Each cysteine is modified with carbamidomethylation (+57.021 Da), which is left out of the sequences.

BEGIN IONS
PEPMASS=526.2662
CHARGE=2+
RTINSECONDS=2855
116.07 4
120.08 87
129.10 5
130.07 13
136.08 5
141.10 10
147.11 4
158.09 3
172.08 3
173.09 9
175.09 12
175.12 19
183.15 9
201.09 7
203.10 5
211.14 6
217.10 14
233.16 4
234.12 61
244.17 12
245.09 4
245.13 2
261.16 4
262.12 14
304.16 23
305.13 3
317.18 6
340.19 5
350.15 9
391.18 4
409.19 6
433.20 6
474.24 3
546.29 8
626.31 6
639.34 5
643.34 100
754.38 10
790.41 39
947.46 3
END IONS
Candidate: NFFPLEER - 99%
Molecular formula: C49H70N12O14 | Monoisotopic mass: 1050.5134 Da | Intensity explained: 73% | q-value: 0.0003 | Source protein: Lipoprotein (TPE_0848, S6A876) | Observed mass: 1050.518 Da | Residues the ladder does not order: N1-F2
Peaks accounted for: y1 175.12 | y2 304.16 | y3 433.20 | y4 546.29 | y5 643.34 | y6 790.41 | b2 262.12 | b3 409.19 | y1-NH3 158.09 | y5-NH3 626.31 | b2-NH3 245.09 | b3-H2O 391.18 | a2 234.12 | internal-PL-CO 183.15 | internal-PL 211.14 | internal-FP 245.13 | internal-PLE 340.19 | imm(F) 120.08

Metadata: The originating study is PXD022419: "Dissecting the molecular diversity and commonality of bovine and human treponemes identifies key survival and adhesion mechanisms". Conditions of this sample: organism: Treponema pedis; material: cell pellet. Peptides were produced with trypsin as the protease. The mass spectrometer used for acquisition was Q Exactive.